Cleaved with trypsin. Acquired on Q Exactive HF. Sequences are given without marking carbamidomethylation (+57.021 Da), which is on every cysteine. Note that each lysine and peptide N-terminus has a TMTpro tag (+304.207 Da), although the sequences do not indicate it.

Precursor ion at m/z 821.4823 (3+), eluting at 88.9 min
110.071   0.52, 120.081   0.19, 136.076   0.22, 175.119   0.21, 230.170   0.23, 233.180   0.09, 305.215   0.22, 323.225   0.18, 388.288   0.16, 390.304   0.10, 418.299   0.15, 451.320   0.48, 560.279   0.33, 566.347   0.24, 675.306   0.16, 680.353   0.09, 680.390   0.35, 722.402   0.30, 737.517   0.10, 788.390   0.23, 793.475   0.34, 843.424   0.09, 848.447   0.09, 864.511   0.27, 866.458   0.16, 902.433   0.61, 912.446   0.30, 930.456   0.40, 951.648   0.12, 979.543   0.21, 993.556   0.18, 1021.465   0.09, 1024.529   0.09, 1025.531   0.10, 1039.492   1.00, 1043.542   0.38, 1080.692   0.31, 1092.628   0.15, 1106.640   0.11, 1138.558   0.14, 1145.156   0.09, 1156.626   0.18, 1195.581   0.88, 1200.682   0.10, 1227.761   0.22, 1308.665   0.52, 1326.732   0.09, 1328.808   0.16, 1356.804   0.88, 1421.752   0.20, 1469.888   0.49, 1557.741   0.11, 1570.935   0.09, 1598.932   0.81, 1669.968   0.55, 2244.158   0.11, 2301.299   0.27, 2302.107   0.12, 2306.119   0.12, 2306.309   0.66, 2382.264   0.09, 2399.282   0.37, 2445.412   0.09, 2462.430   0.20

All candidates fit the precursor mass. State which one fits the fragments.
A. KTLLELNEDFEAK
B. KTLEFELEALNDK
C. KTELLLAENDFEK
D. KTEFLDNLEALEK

Option B.

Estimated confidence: almost certain
What each peak is: b(6) at 1356.804, b(8) at 1598.932, b(9) at 1669.968, b(7) at 1469.888, y(1) at 451.320, y(3) at 680.390, y(4) at 793.475, b(4) at 1080.692, y(5) at 864.511, y(2) at 566.347, intact tag at 305.215, b(5) at 1227.761, precursor at 2462.430, F immonium at 120.081, y(6) at 993.556, a(6) at 1328.808, b(3) at 951.648, y(7) at 1106.640, b(1) at 737.517, a(8) at 1570.935
Likely co-fragmented peptide: IM[Oxidation]DYSLLLGVHNIDQQER [z=3] - y(1) at 175.119, y(4) at 560.279, y(5) at 675.306, y(6) at 788.390, b(4) at 843.424, y(7) at 902.433, b(5) at 930.456, y(8) at 1039.492, b(6) at 1043.542, y(9) at 1138.558, b(7) at 1156.626, y(10) at 1195.581, y(11) at 1308.665, b(9) at 1326.732, y(12) at 1421.752